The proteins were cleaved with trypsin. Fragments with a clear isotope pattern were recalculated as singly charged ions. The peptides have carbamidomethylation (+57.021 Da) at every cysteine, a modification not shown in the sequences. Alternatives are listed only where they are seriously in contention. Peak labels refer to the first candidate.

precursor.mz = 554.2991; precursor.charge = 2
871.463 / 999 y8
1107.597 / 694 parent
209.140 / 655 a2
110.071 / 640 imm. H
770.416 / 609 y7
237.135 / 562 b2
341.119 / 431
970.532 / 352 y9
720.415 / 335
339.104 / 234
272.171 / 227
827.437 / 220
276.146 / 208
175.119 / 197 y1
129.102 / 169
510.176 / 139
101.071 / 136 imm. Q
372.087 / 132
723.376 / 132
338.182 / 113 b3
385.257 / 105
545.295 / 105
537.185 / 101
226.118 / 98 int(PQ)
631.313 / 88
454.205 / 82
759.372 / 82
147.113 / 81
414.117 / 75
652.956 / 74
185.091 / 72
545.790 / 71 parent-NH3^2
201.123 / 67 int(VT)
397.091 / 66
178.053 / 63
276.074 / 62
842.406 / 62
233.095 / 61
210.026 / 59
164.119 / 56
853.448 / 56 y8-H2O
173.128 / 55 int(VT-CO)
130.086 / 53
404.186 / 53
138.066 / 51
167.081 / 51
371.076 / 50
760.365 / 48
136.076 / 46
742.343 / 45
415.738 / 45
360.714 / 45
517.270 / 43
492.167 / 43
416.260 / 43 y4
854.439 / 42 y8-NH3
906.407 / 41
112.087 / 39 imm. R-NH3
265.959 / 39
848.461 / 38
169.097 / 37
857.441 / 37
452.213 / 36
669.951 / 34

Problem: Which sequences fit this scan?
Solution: HVTPQEGLAR (99%)

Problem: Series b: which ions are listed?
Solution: b2 and b3.

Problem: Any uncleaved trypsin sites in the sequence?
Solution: Missed sites: 0.

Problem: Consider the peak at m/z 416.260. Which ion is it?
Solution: m/z 416.260: y4, the last 4 residues (GLAR), charge 1+.

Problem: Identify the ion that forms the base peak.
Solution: Identity of m/z 871.463: y8 - the last 8 residues (TPQEGLAR), charge 1+.